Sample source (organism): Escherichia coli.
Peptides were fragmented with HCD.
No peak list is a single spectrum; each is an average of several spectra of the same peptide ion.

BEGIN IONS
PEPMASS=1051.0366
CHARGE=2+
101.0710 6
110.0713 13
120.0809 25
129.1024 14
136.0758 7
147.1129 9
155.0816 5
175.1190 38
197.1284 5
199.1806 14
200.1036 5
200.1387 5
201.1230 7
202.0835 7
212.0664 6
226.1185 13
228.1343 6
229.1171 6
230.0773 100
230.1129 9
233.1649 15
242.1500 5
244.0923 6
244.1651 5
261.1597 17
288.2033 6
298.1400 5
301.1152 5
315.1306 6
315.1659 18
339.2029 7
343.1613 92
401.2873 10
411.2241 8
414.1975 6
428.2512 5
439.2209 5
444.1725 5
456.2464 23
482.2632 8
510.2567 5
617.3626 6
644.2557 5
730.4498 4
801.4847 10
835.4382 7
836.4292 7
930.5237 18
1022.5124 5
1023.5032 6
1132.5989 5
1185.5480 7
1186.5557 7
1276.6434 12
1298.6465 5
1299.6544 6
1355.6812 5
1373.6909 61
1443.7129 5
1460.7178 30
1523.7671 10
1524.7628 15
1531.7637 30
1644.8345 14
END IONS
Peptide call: DN[+0.9840]LLLASPGSSDEALSEILR
Match confidence: 99%
Other candidates: none
Modified residues: deamidation on N2; Calculated monoisotopic mass: 2100.0586 Da; Residues whose order the peaks leave open: D1-L4, G9-D12, S16-E17
Assigned peaks: 175.1190 [y1]; 288.2033 [y2]; 401.2873 [y3]; 439.2209 [b4-H2O]; 444.1725 [internal-PGSSD]; 617.3626 [y5]; 730.4498 [y6]; 801.4847 [y7]; 930.5237 [y8]; 1276.6434 [y12]; 1355.6812 [y13-H2O]; 1373.6909 [y13]; 1460.7178 [y14]; 1531.7637 [y15]; 1644.8345 [y16]